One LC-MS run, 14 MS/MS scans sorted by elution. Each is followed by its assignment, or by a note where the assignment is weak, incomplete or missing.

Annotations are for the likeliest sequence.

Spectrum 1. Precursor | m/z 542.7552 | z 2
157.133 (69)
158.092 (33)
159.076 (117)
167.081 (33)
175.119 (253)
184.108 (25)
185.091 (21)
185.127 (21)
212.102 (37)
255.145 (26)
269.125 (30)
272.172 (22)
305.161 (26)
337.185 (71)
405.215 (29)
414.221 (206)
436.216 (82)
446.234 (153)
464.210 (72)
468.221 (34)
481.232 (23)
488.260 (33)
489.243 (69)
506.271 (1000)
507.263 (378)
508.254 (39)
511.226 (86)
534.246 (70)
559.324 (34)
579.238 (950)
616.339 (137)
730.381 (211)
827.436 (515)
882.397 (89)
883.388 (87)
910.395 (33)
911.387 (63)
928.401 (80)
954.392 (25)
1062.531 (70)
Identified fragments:
175.119	y(1)
506.271	y(4)
185.127	b(2)
464.210	b(4)
579.238	b(5)
910.395	b(8)
158.092	y(1)-NH3
305.161	y(2)-NH3
488.260	y(4)-H2O
489.243	y(4)-NH3
954.392	y(8)-NH3
157.133	a(2)
436.216	a(4)
882.397	a(8)
534.246	p-NH3^2+
167.081	int PS-H2O
185.091	int PS
Best match: LAQEDPSFR, carrying a sodium ion in place of a proton (+21.982 Da) at an undetermined site
Chance of being right: 90%

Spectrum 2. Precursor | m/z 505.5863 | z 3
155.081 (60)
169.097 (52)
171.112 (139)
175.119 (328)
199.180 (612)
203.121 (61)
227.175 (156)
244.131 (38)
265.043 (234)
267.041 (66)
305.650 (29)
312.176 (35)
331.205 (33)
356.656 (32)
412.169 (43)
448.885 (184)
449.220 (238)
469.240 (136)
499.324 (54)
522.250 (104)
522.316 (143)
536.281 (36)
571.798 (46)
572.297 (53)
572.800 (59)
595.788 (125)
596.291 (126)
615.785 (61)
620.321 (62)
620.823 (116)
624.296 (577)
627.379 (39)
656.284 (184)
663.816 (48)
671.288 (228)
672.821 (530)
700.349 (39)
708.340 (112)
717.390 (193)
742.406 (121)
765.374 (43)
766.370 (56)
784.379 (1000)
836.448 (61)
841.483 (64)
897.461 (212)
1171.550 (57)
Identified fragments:
175.119	y(1)
312.176	y(2)
522.316	y(4)
522.250	y(9)^2+
595.788	y(10)^2+
624.296	y(11)^2+
672.821	y(12)^2+
448.885	y(12)^3+
708.340	y(13)^2+
171.112	b(2)
615.785	y(11)-NH3^2+
663.816	y(12)-H2O^2+
449.220	y(12)^3+ 13C
596.291	y(10)^2+ 13C
Best match: VAPGFEGGQQPLHR and a sodium ion in place of a proton (+21.982 Da), position not fixed by the fragments
Chance of being right: 90%
Source protein: Large ribosomal subunit protein uL15 (rplO, Q9HWF4)

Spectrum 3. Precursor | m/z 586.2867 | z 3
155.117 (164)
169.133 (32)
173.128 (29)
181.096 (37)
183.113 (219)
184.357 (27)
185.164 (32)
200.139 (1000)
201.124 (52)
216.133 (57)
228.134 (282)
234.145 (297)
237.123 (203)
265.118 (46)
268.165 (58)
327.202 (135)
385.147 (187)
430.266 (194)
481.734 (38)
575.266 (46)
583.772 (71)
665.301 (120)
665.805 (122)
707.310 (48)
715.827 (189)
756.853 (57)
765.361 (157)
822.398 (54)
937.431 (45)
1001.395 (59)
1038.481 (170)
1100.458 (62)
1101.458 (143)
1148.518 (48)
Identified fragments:
234.145	y(2)
430.266	y(4)
937.431	y(9)
1038.481	y(10)
583.772	y(11)^2+
665.301	y(12)^2+
715.827	y(13)^2+
765.361	y(14)^2+
228.134	b(2)
327.202	b(3)
216.133	y(2)-H2O
1148.518	y(11)-H2O
707.310	y(13)-NH3^2+
756.853	y(14)-NH3^2+
200.139	a(2)
173.128	int VT-CO
183.113	int VT-H2O
201.124	int VT
237.123	int TY-CO
265.118	int TY
665.805	y(12)^2+ 13C
Best match: NLVTYQTDANGQPVSK plus a sodium ion in place of a proton (+21.982 Da), site not determined
Chance of being right: 90%
Source protein: Succinate--CoA ligase [ADP-forming] subunit beta (sucC, P53593)

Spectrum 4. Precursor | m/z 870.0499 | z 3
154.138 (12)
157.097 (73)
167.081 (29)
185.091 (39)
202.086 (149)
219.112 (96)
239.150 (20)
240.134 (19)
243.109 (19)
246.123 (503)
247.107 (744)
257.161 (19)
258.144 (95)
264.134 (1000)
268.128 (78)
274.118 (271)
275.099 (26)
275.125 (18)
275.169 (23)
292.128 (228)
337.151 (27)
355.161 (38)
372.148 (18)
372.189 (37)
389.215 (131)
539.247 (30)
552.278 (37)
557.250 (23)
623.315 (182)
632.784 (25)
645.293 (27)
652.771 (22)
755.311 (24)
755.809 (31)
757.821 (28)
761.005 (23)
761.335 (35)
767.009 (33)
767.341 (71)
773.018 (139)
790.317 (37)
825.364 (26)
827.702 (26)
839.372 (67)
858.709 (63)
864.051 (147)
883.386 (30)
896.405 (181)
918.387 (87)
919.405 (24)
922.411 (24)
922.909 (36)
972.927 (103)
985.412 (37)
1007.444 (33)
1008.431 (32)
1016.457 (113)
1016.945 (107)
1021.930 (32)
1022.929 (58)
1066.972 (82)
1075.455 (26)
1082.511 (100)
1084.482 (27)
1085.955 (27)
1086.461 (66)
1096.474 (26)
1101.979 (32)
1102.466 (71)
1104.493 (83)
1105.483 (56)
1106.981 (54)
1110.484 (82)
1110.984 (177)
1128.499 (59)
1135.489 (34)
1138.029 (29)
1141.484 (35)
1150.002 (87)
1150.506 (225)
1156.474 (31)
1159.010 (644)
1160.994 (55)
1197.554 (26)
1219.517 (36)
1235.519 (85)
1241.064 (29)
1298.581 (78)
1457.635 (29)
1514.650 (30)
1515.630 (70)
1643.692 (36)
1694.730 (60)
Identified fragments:
275.169	y(2)
389.215	y(3)
552.278	y(4)
623.315	y(5)
896.405	y(8)
1082.511	y(10)
1219.517	y(11)
1457.635	y(13)
1514.650	y(14)
757.821	y(14)^2+
1643.692	y(15)
922.411	y(17)^2+
972.927	y(18)^2+
1016.457	y(19)^2+
1066.972	y(20)^2+
1159.010	y(22)^2+
292.128	b(2)
1110.484	b(21)^2+
257.161	y(2)-H2O
258.144	y(2)-NH3
372.189	y(3)-NH3
268.128	y(4)-NH3^2+
1007.444	y(19)-H2O^2+
1150.002	y(22)-H2O^2+
1150.506	y(22)-NH3^2+
274.118	b(2)-H2O
275.099	b(2)-NH3
372.148	b(3)-NH3
755.311	b(14)-NH3^2+
1694.730	b(16)-H2O
264.134	a(2)
864.051	p-H2O^3+
157.097	int VG
167.081	int PS-H2O
185.091	int PS
243.109	int NQ
755.809	b(14)-NH3^2+ 13C
922.909	y(17)^2+ 13C
1110.984	b(21)^2+ 13C
Best match: QYPSTSTTVEGHTDSVGTDAYNQK + a sodium ion in place of a proton (+21.982 Da) (site open)
Chance of being right: 90%
Source protein: Outer membrane porin F (oprF, P13794)

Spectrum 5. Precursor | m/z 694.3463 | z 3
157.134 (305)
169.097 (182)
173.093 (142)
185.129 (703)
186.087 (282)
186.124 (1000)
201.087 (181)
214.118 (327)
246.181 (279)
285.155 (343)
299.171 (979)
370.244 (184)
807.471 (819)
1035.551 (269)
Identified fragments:
246.181	y(2)
807.471	y(7)
1035.551	y(9)
185.129	b(2)
299.171	b(3)
157.134	a(2)
173.093	int AE-CO
186.087	int AN
186.124	int NV-CO
201.087	int AE
214.118	int NV
285.155	int ANV
Best match: IANVAEDGFENNPHLDVVK
Chance of being right: 90%
Modifications: none; Precursor mass error: -2.6 ppm; Source protein: Ribosome-binding ATPase YchF (ychF, Q9HVC2)

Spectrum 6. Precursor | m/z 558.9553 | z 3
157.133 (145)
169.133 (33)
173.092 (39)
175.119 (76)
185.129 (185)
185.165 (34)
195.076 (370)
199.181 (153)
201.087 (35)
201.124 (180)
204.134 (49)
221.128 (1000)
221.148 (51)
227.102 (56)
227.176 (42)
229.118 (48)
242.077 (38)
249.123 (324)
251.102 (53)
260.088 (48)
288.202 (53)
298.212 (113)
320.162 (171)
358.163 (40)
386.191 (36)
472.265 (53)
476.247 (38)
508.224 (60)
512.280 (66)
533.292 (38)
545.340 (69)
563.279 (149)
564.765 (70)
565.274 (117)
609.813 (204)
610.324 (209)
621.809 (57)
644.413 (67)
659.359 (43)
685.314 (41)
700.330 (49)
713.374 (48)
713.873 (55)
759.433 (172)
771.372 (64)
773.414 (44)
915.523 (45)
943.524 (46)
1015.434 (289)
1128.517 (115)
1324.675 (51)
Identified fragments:
204.134	y(2)
476.247	y(5)
563.279	y(6)
700.330	y(7)
771.372	y(8)
386.191	y(8)^2+
1015.434	y(10)
508.224	y(10)^2+
1128.517	y(11)
564.765	y(11)^2+
713.374	y(14)^2+
249.123	b(2)
320.162	b(3)
221.128	a(2)
157.133	int AL-CO
173.092	int EA-CO
185.129	int AL
199.181	int LL-CO
201.087	int EA
201.124	int ID-CO
227.176	int LL
229.118	int ID
298.212	int ALL
358.163	int IDE
713.873	y(14)^2+ 13C
Best match: TFALLIDEAHSSQGGK isolated at M+1
Chance of being right: 99%
Modifications: none; Source protein: Helicase ATP-binding domain-containing protein (PA2732, Q9I0B0)

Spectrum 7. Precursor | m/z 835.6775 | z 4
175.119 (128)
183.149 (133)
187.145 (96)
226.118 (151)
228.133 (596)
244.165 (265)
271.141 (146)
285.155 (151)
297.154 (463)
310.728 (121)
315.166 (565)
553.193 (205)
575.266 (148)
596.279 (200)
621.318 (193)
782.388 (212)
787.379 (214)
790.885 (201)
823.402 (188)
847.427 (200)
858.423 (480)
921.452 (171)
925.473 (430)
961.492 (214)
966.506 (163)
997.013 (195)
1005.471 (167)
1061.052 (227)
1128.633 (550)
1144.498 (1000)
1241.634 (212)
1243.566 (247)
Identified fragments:
175.119	y(1)
782.388	y(7)
966.506	y(9)
790.885	y(15)^2+
847.427	y(16)^2+
925.473	y(18)^2+
228.133	b(2)
823.402	b(8)
271.141	int AQA
297.154	int PQA
596.279	int PQAGQN
Best match: VQPQAGQNPIDAGAAAGVLSAEQAQALHQAEAAR isolated at M+1
Chance of being right: 60%

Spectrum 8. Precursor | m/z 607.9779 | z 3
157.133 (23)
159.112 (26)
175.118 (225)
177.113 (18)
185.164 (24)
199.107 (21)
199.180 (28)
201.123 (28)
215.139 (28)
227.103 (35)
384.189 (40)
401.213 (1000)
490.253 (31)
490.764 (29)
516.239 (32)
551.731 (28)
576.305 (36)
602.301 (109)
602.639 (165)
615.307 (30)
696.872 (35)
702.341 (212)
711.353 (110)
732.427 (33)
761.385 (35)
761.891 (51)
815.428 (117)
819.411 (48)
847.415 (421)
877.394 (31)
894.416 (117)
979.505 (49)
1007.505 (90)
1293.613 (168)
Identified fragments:
175.118	y(1)
401.213	y(3)
516.239	y(4)
615.307	y(5)
702.341	y(6)
815.428	y(7)
696.872	y(12)^2+
761.385	y(13)^2+
847.415	y(15)^2+
894.416	b(8)
1007.505	b(9)
711.353	b(13)^2+
384.189	y(3)-NH3
877.394	b(8)-NH3
979.505	a(9)
602.301	p-NH3^3+
199.107	int PE-CO
201.123	int TV
227.103	int PE
602.639	p-NH3^3+ 13C
761.891	y(13)^2+ 13C
Best match: KGDELETVILSVDPER with a sodium ion in place of a proton (+21.982 Da); the site is not settled
Chance of being right: 90%
Source protein: Small ribosomal subunit protein bS1 (rpsA, Q9HZ71)

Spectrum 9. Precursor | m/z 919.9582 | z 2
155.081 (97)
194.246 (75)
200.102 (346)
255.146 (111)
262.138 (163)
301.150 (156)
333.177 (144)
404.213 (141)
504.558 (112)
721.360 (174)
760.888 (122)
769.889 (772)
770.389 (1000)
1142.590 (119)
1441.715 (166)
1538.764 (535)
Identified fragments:
262.138	y(2)
333.177	y(3)
404.213	y(4)
1441.715	y(13)
721.360	y(13)^2+
1538.764	y(14)
769.889	y(14)^2+
200.102	b(3)
301.150	b(4)
760.888	y(14)-H2O^2+
770.389	y(14)^2+ 13C
Best match: AGATPPTTLDELFVAADK and a sodium ion in place of a proton (+21.982 Da), position not fixed by the fragments
Chance of being right: 40%

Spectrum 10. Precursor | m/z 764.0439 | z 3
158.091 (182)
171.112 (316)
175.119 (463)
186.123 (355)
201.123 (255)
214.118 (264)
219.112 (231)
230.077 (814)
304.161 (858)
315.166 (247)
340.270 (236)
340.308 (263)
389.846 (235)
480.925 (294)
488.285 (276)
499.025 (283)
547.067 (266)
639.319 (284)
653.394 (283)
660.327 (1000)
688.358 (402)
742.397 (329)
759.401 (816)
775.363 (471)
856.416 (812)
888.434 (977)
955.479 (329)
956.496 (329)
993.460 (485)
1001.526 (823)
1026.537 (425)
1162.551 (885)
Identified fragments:
175.119	y(1)
304.161	y(2)
660.327	y(5)
775.363	y(6)
993.460	y(8)
214.118	b(2)
653.394	b(7)
158.091	y(1)-NH3
186.123	a(2)
Best match: NVIGLGVAGTDMPAFADQLDER isolated at M+1
Chance of being right: 90%
Modifications: none; Source protein: Cytochrome c domain-containing protein (PA5248, Q9HTU6)

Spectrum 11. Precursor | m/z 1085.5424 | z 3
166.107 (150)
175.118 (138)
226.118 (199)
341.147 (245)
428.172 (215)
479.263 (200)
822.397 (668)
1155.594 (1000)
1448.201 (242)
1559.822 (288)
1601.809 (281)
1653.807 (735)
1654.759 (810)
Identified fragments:
175.118	y(1)
1155.594	y(10)
1653.807	y(15)
479.263	b(4)
822.397	b(7)
1448.201	b(26)^2+
226.118	int QP
341.147	int PQD
Best match: EVHIDDLPPELLTQPQDSAPAANWEQALR isolated at M+1
Chance of being right: 60%

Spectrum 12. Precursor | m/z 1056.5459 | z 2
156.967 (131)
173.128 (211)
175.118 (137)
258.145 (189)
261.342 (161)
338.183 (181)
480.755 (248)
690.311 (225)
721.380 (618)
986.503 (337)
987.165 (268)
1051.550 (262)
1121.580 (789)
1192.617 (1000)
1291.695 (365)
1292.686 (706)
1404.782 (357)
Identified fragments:
721.380	y(7)
1121.580	y(11)
1192.617	y(12)
1291.695	y(13)
1404.782	y(14)
258.145	b(3)
690.311	b(7)-H2O
173.128	a(2)
Best match: SLGEYSALVAAESLAFADAVK
Chance of being right: 90%
Modifications: none; Precursor mass error: -0.7 ppm; Source protein: Malonyl CoA-acyl carrier protein transacylase (fabD, G3XCZ6)

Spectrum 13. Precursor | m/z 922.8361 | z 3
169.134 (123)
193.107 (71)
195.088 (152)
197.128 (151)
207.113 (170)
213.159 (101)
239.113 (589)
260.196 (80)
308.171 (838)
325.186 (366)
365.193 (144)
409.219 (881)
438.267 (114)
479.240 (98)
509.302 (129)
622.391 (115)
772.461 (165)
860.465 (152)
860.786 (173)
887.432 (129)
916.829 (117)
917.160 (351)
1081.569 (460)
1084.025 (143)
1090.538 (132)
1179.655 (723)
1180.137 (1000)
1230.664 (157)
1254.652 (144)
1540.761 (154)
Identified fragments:
260.196	y(2)
772.461	y(7)
1540.761	y(14)
1081.569	y(20)^2+
1179.655	y(22)^2+
308.171	b(3)
409.219	b(4)
1090.538	b(21)^2+
916.829	p-H2O^3+
917.160	p-NH3^3+
169.134	int PV-CO
195.088	int GH
197.128	int PV
239.113	int HT
325.186	int PVQ
438.267	int PVQL
622.391	int PVQLAI
Best match: LGHTPVPVQLAIGAEENFVGQVDLIK with a sodium ion in place of a proton (+21.982 Da) (unlocalised)
Chance of being right: 40%

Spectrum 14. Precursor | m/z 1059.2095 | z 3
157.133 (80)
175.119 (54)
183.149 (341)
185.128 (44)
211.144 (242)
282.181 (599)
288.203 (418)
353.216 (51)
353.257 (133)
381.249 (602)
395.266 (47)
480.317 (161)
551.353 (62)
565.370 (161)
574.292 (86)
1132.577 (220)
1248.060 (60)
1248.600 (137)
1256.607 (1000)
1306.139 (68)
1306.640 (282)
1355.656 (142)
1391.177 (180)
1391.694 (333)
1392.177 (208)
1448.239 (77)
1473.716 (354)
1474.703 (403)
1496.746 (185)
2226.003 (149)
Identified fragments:
175.119	y(1)
288.203	y(2)
574.292	y(5)
1132.577	y(10)
1256.607	y(23)^2+
1306.139	y(24)^2+
1355.656	y(25)^2+
1391.177	y(26)^2+
185.128	b(2)
282.181	b(3)
395.266	b(4)
565.370	b(6)
157.133	a(2)
183.149	int IP-CO
211.144	int IP
381.249	int PIAV
480.317	int PIAVV
Best match: AIPIAVVPFGFQGGNVLPEDMSNIIGNDLR plus a sodium ion in place of a proton (+21.982 Da), site not determined
Chance of being right: 40%

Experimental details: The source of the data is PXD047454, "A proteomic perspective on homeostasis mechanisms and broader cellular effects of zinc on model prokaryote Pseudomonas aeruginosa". The specimen is from Pseudomonas aeruginosa PAO1. Experimental condition: material: cells; medium: M9 minimal medium; time: 16 h (mid-log phase). The digest was prepared with trypsin. The data come from Q Exactive.